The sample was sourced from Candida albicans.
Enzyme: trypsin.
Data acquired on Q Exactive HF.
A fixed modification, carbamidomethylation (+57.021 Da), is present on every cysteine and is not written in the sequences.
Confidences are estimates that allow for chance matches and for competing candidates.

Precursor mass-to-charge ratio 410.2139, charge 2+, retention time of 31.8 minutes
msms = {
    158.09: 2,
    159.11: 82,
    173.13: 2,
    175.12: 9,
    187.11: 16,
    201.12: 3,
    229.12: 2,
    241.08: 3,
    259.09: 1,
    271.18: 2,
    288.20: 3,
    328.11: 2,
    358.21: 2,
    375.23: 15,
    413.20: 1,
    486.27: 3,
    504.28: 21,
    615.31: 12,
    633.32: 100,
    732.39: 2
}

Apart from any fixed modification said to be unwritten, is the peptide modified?
No, there is none to report.

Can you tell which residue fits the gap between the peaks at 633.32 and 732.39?
Taking the difference yields 99.07, in agreement with valine (V), residue mass 99.07.

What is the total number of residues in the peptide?
Length: 7 residues.

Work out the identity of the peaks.
y1 at 175.12; y2 at 288.20; y3 at 375.23; y4 at 504.28; y5 at 633.32; y6 at 732.39; b2 at 187.11; y1-17 at 158.09; y2-17 at 271.18; y3-17 at 358.21; y4-18 at 486.27; y5-18 at 615.31; a2 at 159.11; SL-28 internal at 173.13; SL internal at 201.12; VE internal at 229.12; EE-18 internal at 241.08; EE internal at 259.09

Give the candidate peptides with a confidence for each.
SVEESLR, probability 99%